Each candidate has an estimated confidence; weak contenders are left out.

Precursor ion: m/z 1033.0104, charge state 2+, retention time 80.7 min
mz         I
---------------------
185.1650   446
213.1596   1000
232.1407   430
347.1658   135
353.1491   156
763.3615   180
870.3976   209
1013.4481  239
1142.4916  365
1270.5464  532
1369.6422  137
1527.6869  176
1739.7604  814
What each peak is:
- 185.1650: a2
- 213.1596: b2
- 232.1407: y2
- 347.1658: y3
- 763.3615: y7
- 870.3976: y16++
- 1013.4481: y9
- 1142.4916: y10
- 1270.5464: y11
- 1369.6422: y12
- 1527.6869: y14
- 1739.7604: y16
Best hit: LVLPDGTVQESYTSEVDGR
Probability correct: 99%
Precursor error: +2.5 ppm
Matched intensity: 97%
Bonds covered: 10 of 18
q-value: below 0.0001
Measured neutral mass: 2064.006 Da
Order not shown by the fragments: L1-V2, P4-D5, G6-T7, S11-Y12, T13-V16, G18-R19

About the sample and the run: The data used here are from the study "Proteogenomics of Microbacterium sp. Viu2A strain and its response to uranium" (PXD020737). The biological material was derived from Microbacterium sp. The sample: strain: Viu2A. Digestion protease: trypsin. MS instrument: Q Exactive HF.